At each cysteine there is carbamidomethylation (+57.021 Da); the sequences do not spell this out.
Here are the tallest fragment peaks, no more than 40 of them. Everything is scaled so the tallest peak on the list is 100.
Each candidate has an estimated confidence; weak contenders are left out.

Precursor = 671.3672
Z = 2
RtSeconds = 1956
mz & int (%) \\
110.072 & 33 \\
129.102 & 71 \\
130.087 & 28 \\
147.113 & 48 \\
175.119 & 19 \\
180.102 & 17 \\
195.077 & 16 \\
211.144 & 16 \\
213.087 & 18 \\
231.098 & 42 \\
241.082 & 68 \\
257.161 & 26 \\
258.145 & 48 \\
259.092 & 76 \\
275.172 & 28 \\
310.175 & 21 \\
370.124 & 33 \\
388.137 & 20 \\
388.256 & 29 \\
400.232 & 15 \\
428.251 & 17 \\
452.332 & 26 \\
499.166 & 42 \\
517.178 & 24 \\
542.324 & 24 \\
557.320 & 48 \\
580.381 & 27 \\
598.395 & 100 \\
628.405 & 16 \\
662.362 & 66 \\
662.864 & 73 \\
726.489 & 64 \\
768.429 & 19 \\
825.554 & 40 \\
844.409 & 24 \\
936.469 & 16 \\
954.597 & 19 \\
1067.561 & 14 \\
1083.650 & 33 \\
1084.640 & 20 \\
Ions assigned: y(1)-H2O at 129.102, y(1)-NH3 at 130.087, y(1) at 147.113, int. PI at 211.144, a(2) at 231.098, b(2)-H2O at 241.082, y(2)-H2O at 257.161, y(2)-NH3 at 258.145, b(2) at 259.092, y(2) at 275.172, b(3)-H2O at 370.124, b(3) at 388.137, y(3) at 388.256, b(4)-H2O at 499.166, b(4) at 517.178, y(9)^2 at 542.324, y(5) at 598.395, precursor-H2O^2 at 662.362, precursor-H2O^2 isotope at 662.864, y(6) at 726.489, y(7) at 825.554, b(8)-H2O at 936.469, y(8) at 954.597, b(9) at 1067.561, y(9) at 1083.650
Plausible peptides:
  EEEEVKPILQK, probability 99%
Error: +0.8 ppm | Share of listed intensity explained: 76% | Species: Homo sapiens | Residues whose order the peaks leave open: P7-I8

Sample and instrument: The material is from Homo sapiens. These are HCD spectra.